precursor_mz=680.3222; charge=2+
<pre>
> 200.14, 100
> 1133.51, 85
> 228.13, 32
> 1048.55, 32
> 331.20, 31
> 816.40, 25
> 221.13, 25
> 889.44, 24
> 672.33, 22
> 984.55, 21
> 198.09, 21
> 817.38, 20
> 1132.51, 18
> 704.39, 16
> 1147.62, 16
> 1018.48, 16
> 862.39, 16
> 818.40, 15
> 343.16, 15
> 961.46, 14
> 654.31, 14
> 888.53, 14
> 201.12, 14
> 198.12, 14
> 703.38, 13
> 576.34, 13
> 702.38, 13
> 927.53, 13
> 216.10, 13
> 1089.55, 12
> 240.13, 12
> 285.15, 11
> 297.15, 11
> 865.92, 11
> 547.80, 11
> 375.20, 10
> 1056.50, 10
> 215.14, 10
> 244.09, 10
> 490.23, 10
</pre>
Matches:
#1 [+57.0215]-AVDEADLVDAER, probability 0.65
Observed mass: 1358.630 Da
Fragment matches:
<pre>
> 200.14, 100 a2
> 1133.51, 85 ?
> 228.13, 32 b2
> 1048.55, 32 ?
> 331.20, 31 ?
> 816.40, 25 ?
> 221.13, 25 ?
> 889.44, 24 ?
> 672.33, 22 ?
> 984.55, 21 ?
> 198.09, 21 ?
> 817.38, 20 ?
> 1132.51, 18 y10
> 704.39, 16 ?
> 1147.62, 16 ?
> 1018.48, 16 ?
> 862.39, 16 ?
> 818.40, 15 ?
> 343.16, 15 b3
> 961.46, 14 ?
> 654.31, 14 ?
> 888.53, 14 ?
> 201.12, 14 ?
> 198.12, 14 ?
> 703.38, 13 ?
> 576.34, 13 ?
> 702.38, 13 y6
> 927.53, 13 ?
> 216.10, 13 ?
> 1089.55, 12 ?
> 240.13, 12 ?
> 285.15, 11 ?
> 297.15, 11 ?
> 865.92, 11 ?
> 547.80, 11 ?
> 375.20, 10 y3
> 1056.50, 10 ?
> 215.14, 10 ?
> 244.09, 10 ?
> 490.23, 10 y4
</pre>

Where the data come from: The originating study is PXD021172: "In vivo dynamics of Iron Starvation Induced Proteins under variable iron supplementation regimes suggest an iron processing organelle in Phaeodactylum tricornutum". Derived from Phaeodactylum tricornutum. Conditions of this sample: material: cells. Peptides were generated by digestion with trypsin. The peptides were measured on Q Exactive Plus.